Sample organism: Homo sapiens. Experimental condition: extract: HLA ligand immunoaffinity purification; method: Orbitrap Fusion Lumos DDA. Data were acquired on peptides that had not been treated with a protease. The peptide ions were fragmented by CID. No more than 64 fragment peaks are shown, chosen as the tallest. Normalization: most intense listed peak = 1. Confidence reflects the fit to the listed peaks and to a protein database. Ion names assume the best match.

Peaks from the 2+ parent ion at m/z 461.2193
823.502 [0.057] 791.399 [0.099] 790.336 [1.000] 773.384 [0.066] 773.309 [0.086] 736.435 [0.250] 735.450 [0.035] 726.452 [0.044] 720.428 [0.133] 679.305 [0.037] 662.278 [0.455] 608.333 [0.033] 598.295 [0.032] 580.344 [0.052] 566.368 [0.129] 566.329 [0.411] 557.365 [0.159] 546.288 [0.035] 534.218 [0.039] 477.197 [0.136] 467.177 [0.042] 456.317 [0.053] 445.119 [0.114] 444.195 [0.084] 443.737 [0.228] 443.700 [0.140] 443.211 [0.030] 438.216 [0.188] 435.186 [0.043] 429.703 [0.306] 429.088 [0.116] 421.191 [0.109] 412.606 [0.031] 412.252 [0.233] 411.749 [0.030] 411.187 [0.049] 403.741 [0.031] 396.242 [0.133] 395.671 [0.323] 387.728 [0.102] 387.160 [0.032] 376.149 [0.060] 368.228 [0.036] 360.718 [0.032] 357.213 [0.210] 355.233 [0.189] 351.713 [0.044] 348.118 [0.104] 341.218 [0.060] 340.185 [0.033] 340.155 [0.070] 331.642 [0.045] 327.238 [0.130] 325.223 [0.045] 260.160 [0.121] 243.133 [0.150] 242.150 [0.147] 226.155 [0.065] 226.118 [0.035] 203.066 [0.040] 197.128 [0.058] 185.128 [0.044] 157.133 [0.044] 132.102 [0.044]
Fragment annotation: 132.10: y1 +I, 260.16: y2 +Q, 546.29: y5 +TGQ, 376.15: b3 +DPY, 477.20: b4 +T, 534.22: b5 +G, 662.28: b6 +Q, 790.34: b7 +Q, 242.15: y2-H2O, 243.13: y2-NH3, 773.31: b7-NH3
Possible identities: {"DPYTGQQI": "confident"}
Elemental formula: C40H60N10O15; Calculated monoisotopic mass: 920.4240 Da; Precursor mass error: +0.1 ppm; Matched intensity: 30%; Bonds covered: 5 of 7; Residues whose order the peaks leave open: D1-Y3
Likely also present: VPKLQPQI, charge 2, m/z 461.79; its peaks: 197.13: b2, 325.22: b3, 357.21: y3, 566.37: b5, 726.45: y6, 823.50: y7